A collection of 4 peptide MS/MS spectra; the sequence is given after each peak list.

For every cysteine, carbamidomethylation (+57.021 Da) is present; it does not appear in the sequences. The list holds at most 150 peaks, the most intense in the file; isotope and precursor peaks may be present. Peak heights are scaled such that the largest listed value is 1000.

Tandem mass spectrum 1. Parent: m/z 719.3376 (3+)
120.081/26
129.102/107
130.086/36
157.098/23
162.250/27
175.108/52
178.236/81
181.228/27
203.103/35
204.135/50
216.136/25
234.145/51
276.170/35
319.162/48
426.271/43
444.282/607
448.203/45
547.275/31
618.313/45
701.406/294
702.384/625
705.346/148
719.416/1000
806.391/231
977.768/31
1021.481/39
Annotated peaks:
204.135 → y2+ +GK
319.162 → y3+ +D
448.203 → y4+ +E
547.275 → y5+ +V
618.313 → y6+ +A
705.346 → y7+ +S
806.391 → y8+ +T
203.103 → b2+ +TT
1021.481 → b9+
129.102 → y1-H2O+
130.086 → y1-NH3+
175.108 → a2+
120.081 → imm. F
Candidates:
1. TTFKPETESNNTTSAVEDGK (fairly confident)
Modifications: none; Elemental formula: C89H142N24O38; Monoisotopic mass: 2154.9917 Da; Share of listed intensity explained: 24%; Precursor neutral mass: 2154.991 Da

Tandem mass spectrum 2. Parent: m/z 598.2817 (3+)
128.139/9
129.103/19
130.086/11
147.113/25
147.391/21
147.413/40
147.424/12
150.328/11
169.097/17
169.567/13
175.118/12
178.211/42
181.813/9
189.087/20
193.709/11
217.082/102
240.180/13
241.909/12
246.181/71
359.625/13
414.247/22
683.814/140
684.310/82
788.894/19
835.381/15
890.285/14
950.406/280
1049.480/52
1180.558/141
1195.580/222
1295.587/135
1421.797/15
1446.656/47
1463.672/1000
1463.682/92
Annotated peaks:
175.118 → y1+ +R
414.247 → y4+ +PAA
1180.558 → y10+
1295.587 → y11+ +D
683.814 → y12++ +A
1463.672 → y13+ +P
217.082 → b2+ +TD
1446.656 → y13-NH3+
189.087 → a2+
169.097 → internal PA
684.310 → y12++ isotope
Candidates:
1. TDIPADTYEGCRPAAR (fairly confident)
Modifications: only the fixed ones; Elemental formula: C74H117N23O27S; Monoisotopic mass: 1791.8210 Da; Share of listed intensity explained: 62%; Precursor neutral mass: 1791.823 Da

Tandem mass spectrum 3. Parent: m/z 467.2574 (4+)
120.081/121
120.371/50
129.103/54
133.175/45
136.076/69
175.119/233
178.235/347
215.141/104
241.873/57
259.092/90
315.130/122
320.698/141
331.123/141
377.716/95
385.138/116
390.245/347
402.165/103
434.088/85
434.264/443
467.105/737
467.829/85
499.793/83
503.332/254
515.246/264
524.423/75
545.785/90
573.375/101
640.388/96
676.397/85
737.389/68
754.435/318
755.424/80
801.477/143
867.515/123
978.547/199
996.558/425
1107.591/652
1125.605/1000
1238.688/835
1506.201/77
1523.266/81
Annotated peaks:
175.119 → y1+ +R
390.245 → y3+ +SK
503.332 → y4+ +I
640.388 → y5+ +H
320.698 → y5++
754.435 → y6+ +N
377.716 → y6++
867.515 → y7+ +L
434.264 → y7++
996.558 → y8+ +E
1125.605 → y9+ +E
1238.688 → y10+ +L
676.397 → y11++ +L
515.246 → b5+
978.547 → y8-H2O+
1107.591 → y9-H2O+
259.092 → internal EE
315.130 → internal NEA
331.123 → internal SNE
402.165 → internal SNEA
Candidates:
1. LSNEALLEELNHISKR (confident)
Modifications: none; Elemental formula: C80H136N24O27; Monoisotopic mass: 1865.0007 Da; Share of listed intensity explained: 69%; Precursor neutral mass: 1865.000 Da

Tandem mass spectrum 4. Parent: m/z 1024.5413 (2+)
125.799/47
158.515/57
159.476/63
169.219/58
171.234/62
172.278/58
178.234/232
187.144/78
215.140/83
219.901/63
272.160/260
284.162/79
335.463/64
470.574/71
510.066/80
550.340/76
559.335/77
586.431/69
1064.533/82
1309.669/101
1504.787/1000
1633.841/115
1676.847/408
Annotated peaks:
550.340 → y4+
1064.533 → y8+
1504.787 → y12+
1633.841 → y13+ +E
215.140 → b2+ +LT
284.162 → b3-H2O+
187.144 → a2+
Candidates:
1. LTSLEPVLMQEQEYLVR (fairly confident)
Modifications: none; Elemental formula: C91H150N22O29S; Monoisotopic mass: 2047.0660 Da; Share of listed intensity explained: 46%; Precursor neutral mass: 2047.068 Da

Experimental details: Organisms in this study: Spodoptera frugiperda and Trichoplusia ni. The proteins had been digested by trypsin. These are deconvoluted peaks, so an ion of higher charge, the precursor included, can appear at its 1+ m/z.